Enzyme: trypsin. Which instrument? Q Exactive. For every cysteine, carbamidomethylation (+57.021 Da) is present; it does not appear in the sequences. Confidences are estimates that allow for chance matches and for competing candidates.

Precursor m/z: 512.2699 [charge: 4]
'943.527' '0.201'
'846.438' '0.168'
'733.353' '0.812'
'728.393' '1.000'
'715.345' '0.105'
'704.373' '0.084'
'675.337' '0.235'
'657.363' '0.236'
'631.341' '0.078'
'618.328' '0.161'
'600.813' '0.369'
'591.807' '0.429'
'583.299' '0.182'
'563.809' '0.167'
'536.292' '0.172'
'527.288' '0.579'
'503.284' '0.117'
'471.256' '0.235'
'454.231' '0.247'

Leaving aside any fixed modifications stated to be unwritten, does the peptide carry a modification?
Modifications to report: none.

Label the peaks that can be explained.
503.284 y4, 631.341 y5 +Q, 728.393 y6 +P, 943.527 y8 +SK, 536.292 y9^2 +Q, 600.813 y10^2 +E, 657.363 y11^2 +L, 471.256 b4, 618.328 b5 +F, 733.353 b6 +D, 846.438 b7 +L, 527.288 y9-18^2, 591.807 y10-18^2, 454.231 b4-17, 715.345 b6-18

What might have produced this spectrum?
* KVENFDLEQSKPQDQLK (0.99)

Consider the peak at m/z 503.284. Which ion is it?
At m/z 503.284 the ion is y4, which denotes the last 4 residues (DQLK), charge 1+.

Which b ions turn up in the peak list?
b4, b5, b6 and b7.